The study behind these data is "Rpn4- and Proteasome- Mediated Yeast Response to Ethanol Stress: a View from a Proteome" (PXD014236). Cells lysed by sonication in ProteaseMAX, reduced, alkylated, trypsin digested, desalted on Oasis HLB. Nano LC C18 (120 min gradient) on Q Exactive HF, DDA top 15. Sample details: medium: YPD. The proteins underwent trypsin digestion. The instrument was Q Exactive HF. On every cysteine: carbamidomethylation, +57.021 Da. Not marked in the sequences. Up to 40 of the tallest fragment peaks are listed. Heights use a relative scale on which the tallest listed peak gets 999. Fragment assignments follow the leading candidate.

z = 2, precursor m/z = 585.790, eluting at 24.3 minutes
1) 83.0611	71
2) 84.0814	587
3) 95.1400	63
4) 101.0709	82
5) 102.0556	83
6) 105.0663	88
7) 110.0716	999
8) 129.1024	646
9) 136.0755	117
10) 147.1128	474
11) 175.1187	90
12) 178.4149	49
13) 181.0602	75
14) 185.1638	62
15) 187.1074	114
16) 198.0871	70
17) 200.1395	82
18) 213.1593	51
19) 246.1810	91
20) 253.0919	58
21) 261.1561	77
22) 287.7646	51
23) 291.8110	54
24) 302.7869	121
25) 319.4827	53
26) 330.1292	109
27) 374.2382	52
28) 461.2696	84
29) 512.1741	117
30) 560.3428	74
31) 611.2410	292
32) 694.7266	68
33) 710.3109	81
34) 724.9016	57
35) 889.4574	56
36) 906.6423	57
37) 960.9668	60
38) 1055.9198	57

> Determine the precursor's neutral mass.
It comes to 1169.565 Da, via (m/z − 1.00728) × 2.

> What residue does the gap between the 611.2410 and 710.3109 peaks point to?
The residue mass of valine (V) is 99.0684, which matches the gap of 99.0699.

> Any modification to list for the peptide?
No.

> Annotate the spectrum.
* 110.07 = imm(H)
* 129.10 = y1-18
* 84.08 = imm(K-17)
* 147.11 = y1
* 611.24 = b6
* 512.17 = b5
* 187.11 = int. SV
* 330.13 = int. DDV
* 246.18 = y2
* 461.27 = y4
* 101.07 = imm(Q)
* 710.31 = b7
* 560.34 = y5
* 253.09 = int. HD
* 889.46 = y8

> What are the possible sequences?
GSHDDVVQSVK (very high, 99%)

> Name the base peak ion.
It is imm(H) at m/z 110.0716: the immonium ion of histidine.

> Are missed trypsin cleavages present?
No site was missed.

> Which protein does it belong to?
Putative pyridoxal reductase (YPR127W, Q06494), residues 101 to 111.

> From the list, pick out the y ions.
y1, y2, y4, y5 and y8.